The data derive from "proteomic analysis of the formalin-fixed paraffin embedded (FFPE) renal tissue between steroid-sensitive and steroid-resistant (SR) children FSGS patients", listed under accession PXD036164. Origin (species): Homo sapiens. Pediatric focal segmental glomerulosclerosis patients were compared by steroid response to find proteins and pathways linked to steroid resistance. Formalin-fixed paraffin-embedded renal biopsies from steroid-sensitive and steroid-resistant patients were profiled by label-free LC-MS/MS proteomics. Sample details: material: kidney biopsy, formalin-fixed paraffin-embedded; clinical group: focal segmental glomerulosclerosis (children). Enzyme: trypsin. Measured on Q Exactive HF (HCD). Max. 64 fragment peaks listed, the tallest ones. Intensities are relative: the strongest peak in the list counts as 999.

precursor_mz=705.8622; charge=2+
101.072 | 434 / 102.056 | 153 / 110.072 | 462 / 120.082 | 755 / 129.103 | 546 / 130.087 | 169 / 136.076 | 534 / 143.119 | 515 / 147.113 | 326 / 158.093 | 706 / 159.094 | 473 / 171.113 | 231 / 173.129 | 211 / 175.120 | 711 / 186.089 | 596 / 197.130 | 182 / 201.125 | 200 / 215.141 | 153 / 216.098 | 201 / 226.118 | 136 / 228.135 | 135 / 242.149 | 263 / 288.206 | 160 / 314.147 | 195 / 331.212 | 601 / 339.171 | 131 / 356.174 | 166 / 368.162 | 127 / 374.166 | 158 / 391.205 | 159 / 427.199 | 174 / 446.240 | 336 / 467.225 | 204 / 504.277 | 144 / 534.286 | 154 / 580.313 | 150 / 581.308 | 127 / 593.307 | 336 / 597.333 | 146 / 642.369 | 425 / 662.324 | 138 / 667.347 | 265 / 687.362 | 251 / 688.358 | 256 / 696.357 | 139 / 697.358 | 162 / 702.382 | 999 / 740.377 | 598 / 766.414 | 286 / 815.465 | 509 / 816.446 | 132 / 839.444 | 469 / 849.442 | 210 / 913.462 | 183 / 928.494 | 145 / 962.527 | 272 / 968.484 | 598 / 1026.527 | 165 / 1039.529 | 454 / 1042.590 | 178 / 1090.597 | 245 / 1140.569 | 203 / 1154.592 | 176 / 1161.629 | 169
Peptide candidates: {"(cam)-GAAGALM(ox)VYDITR": 0.65}
Measured neutral mass: 1409.710 Da
Ions assigned:
* 175.12 = y(1)
* 158.09 = a(2)
* 186.09 = b(2)
* 136.08 = imm. Y
* 766.41 = y(6)
* 667.35 = y(5)
* 242.15 = GAL internal
* 1090.60 = y(10)-64
* 314.15 = b(4)
* 913.46 = y(7)
* 1154.59 = y(10)
* 1161.63 = y(11)-64
* 1026.53 = y(8)
* 504.28 = y(4)
* 581.31 = b(7)-64